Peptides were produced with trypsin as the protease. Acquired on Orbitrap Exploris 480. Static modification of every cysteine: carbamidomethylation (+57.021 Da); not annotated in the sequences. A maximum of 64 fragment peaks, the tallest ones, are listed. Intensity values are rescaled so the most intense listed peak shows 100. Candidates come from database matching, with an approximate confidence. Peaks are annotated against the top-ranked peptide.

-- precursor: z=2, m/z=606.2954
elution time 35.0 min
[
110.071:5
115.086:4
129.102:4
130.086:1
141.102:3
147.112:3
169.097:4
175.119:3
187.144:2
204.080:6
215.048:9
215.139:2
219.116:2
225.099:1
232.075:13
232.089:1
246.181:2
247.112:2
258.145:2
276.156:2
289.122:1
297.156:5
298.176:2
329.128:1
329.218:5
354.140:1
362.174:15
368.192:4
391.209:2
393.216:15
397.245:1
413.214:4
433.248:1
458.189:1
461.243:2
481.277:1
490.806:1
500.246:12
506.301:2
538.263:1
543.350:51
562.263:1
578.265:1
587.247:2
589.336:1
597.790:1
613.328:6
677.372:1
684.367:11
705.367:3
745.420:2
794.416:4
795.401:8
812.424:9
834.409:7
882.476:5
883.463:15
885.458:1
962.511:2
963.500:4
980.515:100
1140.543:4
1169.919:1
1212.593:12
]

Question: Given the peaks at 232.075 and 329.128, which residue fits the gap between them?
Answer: Spacing 97.053 -> proline (P), residue mass 97.053.

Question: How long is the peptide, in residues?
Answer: It has 11 residues.

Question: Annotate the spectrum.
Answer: 147.112: y1, 276.156: y2, 413.214: y3, 500.246: y4, 613.328: y5, 684.367: y6, 812.424: y7, 883.463: y8, 980.515: y9, 1140.543: y10, 232.075: b2, 329.128: b3, 129.102: y1-H2O, 130.086: y1-NH3, 258.145: y2-H2O, 794.416: y7-H2O, 795.401: y7-NH3, 962.511: y9-H2O, 963.500: y9-NH3, 562.263: y10-NH3++, 204.080: a2, 141.102: int. PA-CO, 169.097: int. PA, 225.099: int. SH, 297.156: int. PAQ, 354.140: int. SHE, 368.192: int. PAQA, 481.277: int. PAQAI, 110.071: immonium H

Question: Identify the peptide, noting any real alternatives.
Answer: {"ACPAQAISHEK": "99%"}

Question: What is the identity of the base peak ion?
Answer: The signal at m/z 980.515 is annotated y9: the last 9 residues (PAQAISHEK), charge 1+.

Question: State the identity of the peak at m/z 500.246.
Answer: Ion y4 is the peak at m/z 500.246: the last 4 residues (SHEK), charge 1+.